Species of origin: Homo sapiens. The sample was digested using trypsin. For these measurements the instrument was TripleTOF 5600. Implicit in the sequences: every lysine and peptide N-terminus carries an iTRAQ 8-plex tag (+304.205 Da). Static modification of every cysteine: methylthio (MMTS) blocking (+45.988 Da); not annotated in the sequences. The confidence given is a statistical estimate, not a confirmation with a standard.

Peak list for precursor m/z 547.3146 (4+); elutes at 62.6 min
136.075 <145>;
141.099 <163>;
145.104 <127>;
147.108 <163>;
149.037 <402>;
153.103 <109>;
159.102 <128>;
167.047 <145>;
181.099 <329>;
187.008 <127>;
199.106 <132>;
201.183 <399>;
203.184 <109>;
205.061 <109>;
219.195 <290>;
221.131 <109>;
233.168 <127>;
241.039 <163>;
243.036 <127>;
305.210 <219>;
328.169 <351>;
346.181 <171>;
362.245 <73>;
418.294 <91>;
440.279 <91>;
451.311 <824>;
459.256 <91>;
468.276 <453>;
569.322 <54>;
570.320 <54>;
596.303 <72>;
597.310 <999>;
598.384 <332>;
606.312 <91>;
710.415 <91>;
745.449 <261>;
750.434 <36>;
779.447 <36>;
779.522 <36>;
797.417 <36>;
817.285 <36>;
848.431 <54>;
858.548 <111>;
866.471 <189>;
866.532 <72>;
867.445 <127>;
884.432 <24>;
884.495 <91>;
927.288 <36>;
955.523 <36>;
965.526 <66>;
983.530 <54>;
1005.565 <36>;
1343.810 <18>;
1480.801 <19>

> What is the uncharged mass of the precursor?
(m/z − 1.00728) × 4 = 2185.229 Da.

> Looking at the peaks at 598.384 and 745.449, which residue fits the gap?
A difference of 147.065 is observed; it matches phenylalanine (F), residue mass 147.068.

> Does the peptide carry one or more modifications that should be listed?
Negative.

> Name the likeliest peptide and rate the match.
YEISSVPTFLFFK [99%]

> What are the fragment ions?
451.311	y1
598.384	y2
745.449	y3
858.548	y4
468.276	b1
597.310	b2
710.415	b3
983.530	b6
866.471	b5-H2O
965.526	b6-H2O
440.279	a1
569.322	a2
199.106	int. PT
459.256	int. PTFL
136.075	imm(Y)
305.210	cleaved tag

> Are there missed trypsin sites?
Zero missed sites.

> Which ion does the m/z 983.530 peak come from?
m/z 983.530 represents b6, namely the first 6 residues (YEISSV), charge 1+.

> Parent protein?
Glutaredoxin-3 (GLRX3, O76003), residues 80 to 92.

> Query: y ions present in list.
y1, y2, y3 and y4.